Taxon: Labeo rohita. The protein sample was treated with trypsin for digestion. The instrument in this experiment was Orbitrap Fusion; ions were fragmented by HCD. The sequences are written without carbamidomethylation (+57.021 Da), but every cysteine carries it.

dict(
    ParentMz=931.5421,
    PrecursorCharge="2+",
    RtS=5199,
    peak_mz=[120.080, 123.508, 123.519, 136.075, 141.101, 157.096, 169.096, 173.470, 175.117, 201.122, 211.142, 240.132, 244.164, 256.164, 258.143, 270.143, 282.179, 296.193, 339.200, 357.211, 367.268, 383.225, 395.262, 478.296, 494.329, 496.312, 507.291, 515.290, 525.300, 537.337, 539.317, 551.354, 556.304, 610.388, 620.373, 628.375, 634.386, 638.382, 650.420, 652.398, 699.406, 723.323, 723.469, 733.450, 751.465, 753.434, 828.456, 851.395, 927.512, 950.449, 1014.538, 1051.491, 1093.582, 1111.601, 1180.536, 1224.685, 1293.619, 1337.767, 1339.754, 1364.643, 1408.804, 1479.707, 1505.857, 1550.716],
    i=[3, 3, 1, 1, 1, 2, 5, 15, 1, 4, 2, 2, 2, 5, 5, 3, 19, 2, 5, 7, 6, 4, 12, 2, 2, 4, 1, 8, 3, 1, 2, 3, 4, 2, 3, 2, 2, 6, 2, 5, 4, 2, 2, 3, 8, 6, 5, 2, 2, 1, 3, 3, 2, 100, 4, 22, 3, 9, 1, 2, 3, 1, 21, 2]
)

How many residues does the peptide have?
Its length is 19 residues.

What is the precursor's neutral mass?
Evaluating 2 × (m/z − 1.00728) gives 1861.070 Da.

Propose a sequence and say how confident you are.
1. VGVTPALLPSVEALPVGSR (0.99)

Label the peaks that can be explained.
175.117,y1
515.290,y5
628.375,y6
699.406,y7
828.456,y8
927.512,y9
1111.601,y11
556.304,y11 2+
1224.685,y12
1337.767,y13
1408.804,y14
1505.857,y15
753.434,y15 2+
157.096,b2
256.164,b3
357.211,b4
525.300,b6
638.382,b7
751.465,b8
1093.582,y11-H2O
339.200,b4-H2O
507.291,b6-H2O
620.373,b7-H2O
733.450,b8-H2O
610.388,a7
723.469,a8
141.101,int. PA-CO
169.096,int. PA
201.122,int. VT
211.142,int. LP
240.132,int. GVT-H2O
258.143,int. GVT
270.143,int. TPA
282.179,int. PAL
383.225,int. TPAL
395.262,int. PALL
Looks chimeric with: LTVADALETVQFEDGQK, 2+, precursor 932.47. Ions: y6 723.323, y8 950.449, y9 1051.491, y10 1180.536, y11 1293.619, y14 1550.716